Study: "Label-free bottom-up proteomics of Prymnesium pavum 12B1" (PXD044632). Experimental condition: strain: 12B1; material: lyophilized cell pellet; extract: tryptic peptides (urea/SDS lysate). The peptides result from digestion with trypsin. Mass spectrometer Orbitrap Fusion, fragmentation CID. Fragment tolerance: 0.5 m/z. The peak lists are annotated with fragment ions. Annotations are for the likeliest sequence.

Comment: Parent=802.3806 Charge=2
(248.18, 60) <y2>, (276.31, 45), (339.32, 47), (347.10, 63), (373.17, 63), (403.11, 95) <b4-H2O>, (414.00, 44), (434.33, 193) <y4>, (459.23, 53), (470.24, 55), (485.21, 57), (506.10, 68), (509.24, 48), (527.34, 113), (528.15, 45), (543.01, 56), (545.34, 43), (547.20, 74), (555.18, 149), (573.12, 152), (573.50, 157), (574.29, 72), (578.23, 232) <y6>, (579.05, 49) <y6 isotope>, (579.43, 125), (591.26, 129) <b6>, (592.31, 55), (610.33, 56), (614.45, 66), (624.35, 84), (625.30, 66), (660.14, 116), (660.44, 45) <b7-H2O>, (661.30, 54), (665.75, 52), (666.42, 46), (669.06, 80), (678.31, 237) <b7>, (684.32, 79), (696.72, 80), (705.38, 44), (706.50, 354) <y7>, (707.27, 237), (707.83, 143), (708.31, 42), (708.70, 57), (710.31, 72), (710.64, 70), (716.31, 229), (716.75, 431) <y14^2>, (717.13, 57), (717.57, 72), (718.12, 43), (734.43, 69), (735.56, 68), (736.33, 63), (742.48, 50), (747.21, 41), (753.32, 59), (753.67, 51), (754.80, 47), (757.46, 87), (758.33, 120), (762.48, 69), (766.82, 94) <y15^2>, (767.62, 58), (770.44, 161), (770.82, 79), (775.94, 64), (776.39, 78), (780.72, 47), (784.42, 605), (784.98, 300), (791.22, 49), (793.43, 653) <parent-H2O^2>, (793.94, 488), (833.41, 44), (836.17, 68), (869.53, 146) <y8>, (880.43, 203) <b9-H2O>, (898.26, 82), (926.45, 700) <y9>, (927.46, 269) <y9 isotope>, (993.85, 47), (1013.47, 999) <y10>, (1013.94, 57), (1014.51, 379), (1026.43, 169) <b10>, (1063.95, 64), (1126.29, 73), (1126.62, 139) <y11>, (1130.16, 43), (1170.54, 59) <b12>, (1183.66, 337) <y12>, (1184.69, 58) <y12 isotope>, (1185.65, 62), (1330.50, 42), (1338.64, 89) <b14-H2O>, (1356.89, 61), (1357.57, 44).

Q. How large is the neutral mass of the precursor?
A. 1602.747 Da, where the mass equals 2 times (m/z − 1.00728).

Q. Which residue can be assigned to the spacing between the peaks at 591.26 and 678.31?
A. Here the gap is 87.05, a match for serine (S) with its residue mass of 87.03.

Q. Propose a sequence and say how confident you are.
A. ATTM[Oxidation]GLSGYQGSSVTK (almost certain, 99%)

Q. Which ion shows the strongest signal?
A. m/z 1013.47 is labelled y10, which refers to the last 10 residues (SGYQGSSVTK), charge 1+.

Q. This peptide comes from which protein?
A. Uncharacterized protein (AB1Y20_007093, A0AB34J277), residues 37 to 52.